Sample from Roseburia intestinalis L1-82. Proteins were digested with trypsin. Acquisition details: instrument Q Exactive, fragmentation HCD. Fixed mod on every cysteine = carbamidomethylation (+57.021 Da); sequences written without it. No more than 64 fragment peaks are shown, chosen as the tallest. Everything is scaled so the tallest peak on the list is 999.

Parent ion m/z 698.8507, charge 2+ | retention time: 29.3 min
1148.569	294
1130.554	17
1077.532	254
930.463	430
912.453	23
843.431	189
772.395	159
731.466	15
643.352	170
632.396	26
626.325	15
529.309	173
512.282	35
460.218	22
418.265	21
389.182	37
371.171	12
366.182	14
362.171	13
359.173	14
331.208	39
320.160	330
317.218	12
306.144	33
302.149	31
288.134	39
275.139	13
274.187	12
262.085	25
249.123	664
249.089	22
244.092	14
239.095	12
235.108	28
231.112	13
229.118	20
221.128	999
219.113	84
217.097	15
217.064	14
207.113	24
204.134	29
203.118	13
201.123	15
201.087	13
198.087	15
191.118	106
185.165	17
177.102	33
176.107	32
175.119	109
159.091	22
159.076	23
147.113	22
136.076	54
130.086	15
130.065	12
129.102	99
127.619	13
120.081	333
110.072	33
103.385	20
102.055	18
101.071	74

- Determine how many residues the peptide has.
  A total of 13 residues.

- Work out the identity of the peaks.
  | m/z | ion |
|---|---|
| 102.055 | imm. E |
| 120.081 | imm. F |
| 159.076 | internal-SA |
| 175.119 | y1 |
| 191.118 | internal-FA-28 |
| 201.087 | internal-AE |
| 207.113 | internal-FS-28 |
| 217.097 | internal-FS-18 |
| 219.113 | internal-FA |
| 221.128 | a2 |
| 231.112 | b2-18 |
| 235.108 | internal-FS |
| 244.092 | internal-EN |
| 249.123 | b2 |
| 274.187 | y2 |
| 288.134 | internal-AFS-18 |
| 302.149 | b3-18 |
| 306.144 | internal-AFS |
| 320.160 | b3 |
| 331.208 | y3 |
| 366.182 | internal-FAF |
| 512.282 | y5-17 |
| 529.309 | y5 |
| 626.325 | y6-17 |
| 643.352 | y6 |
| 772.395 | y7 |
| 843.431 | y8 |
| 912.453 | y9-18 |
| 930.463 | y9 |
| 1077.532 | y10 |
| 1130.554 | y11-18 |
| 1148.569 | y11 |

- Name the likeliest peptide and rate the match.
  TFAFSAENPTGVR
Reliability: 99%
Could also be: none

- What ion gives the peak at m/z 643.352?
  The annotation at m/z 643.352 is y6, which stands for the last 6 residues (NPTGVR), charge 1+.

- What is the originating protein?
  DUF2961 domain-containing protein (RIL182_02966, A0AAQ2UCZ2), residues 12 to 24 (shared; other genes: 1).

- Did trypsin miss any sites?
  No missed sites.